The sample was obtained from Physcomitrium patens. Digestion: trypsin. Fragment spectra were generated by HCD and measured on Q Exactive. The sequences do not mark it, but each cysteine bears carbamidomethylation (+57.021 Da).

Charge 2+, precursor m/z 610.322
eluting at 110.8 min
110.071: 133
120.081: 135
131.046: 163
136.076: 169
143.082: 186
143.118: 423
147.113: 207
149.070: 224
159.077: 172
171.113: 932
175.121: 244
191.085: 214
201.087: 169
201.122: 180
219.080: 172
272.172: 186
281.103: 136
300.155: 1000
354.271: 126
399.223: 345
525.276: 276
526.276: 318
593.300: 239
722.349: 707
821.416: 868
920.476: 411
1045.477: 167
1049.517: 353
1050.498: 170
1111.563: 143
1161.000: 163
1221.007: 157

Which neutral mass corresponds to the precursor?
M = (m/z − 1.00728) × 2 = 1218.629 Da.

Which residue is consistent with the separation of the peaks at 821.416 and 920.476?
The observed gap, 99.060, agrees with the residue mass of valine (V), 99.068.

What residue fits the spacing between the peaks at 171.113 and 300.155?
A gap of 129.042 fits glutamate (E), residue mass 129.043.

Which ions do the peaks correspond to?
120.081: Imm-F | 143.118: a2 | 171.113: b2 | 175.121: y1 | 201.087: int(AE) | 272.172: y2 | 300.155: b3 | 399.223: b4 | 525.276: y9 2+ | 593.300: y5 | 722.349: y6 | 821.416: y7 | 920.476: y8 | 1049.517: y9

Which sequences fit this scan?
* VAEVVESFSPR (prob. 0.99)

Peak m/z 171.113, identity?
It is b2 at m/z 171.113: the first 2 residues (VA), charge 1+.